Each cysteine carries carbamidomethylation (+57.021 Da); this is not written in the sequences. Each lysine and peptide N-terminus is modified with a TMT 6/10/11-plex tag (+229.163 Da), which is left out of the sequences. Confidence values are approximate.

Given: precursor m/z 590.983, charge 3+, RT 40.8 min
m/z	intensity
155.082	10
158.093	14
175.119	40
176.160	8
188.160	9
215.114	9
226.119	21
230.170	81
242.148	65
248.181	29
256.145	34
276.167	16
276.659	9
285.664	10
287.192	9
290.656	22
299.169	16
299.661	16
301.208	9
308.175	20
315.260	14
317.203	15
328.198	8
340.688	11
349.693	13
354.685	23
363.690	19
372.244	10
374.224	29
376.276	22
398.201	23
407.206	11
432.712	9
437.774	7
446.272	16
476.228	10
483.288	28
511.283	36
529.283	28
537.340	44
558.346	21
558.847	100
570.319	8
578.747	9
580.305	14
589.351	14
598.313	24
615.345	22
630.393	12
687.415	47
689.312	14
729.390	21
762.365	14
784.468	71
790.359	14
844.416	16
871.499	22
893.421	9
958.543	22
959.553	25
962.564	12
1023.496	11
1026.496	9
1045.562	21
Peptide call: GSHSQSSSPGALTLGR (99%)
Modified residues: only the fixed ones
Molecular formula: C70[13C]4H124N23[15N]O26
Monoisotopic mass: 1769.9223 Da
Intensity explained: 53%
Organism: Mus musculus
Neutral mass: 1769.927 Da
Assignments: internal-PG at 155.08; y1-NH3+ at 158.09; y1+ at 175.12; y2-NH3+ at 215.11; internal-PGA at 226.12; cleaved tag at 230.17; internal-GAL at 242.15; b3++ at 256.15; b1+ at 287.19; b4-H2O++ at 290.66; b4++ at 299.66; y3-NH3+ at 328.20; b5-H2O++ at 354.69; b5++ at 363.69; b2+ at 374.22; b6-H2O++ at 398.20; b6++ at 407.21; y4+ at 446.27; a3+ at 483.29; b3+ at 511.28; a4+ at 570.32; b4-H2O+ at 580.31; b4+ at 598.31; y6+ at 630.39; y7+ at 687.42; y8+ at 784.47; y9+ at 871.50; y11+ at 1045.56
Probably co-isolated: SPDCTHDNPLETR [z=3] - y2+ at 276.17; b3+ at 529.28; y5+ at 615.35; b4+ at 689.31; y6+ at 729.39; b5+ at 790.36; y7+ at 844.42

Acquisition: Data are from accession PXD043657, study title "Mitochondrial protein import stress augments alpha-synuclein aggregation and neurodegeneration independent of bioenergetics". Organism(s): Mus musculus. Proteolysis was carried out with trypsin. Spectra were acquired on Orbitrap Fusion Lumos.